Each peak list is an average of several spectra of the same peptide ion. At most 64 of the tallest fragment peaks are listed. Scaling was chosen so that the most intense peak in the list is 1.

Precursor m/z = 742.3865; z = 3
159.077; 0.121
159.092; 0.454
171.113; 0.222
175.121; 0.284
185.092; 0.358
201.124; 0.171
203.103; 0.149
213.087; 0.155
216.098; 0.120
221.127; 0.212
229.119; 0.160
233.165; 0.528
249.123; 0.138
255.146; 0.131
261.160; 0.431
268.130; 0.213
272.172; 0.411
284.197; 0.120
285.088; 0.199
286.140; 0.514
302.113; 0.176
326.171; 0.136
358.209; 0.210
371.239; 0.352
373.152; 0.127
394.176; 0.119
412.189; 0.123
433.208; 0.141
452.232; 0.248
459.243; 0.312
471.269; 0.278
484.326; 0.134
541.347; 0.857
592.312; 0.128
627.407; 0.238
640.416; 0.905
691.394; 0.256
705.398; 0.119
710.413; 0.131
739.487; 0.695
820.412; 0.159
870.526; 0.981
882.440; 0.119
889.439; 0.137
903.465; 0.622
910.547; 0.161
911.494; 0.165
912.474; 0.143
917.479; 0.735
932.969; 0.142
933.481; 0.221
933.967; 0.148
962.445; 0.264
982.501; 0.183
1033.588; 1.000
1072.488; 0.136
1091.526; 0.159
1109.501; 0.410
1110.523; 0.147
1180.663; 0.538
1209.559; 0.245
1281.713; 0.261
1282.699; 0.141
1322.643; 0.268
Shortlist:
#1 IFVTLN(deam)TILHDDELEPAQR [probable, 90%]
Mods: deamidation on N6
Explained intensity: 18%
Backbone bonds with an ion: 7 of 18
From protein: 23S rRNA 5-hydroxycytidine C2501 synthase (rlhA, P76104)
Position in protein: 65-83
Species: Escherichia coli
Identified fragments: 175.121 y1 | 233.165 a2 | 261.160 b2 | 471.269 y4 | 917.479 b16-H2O++ | 933.481 y16++ | 933.967 y16++ 13C | 1072.488 y9 | 1209.559 y10 | 1322.643 y11

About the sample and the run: The specimen is from Escherichia coli. MS/MS fragmentation: HCD.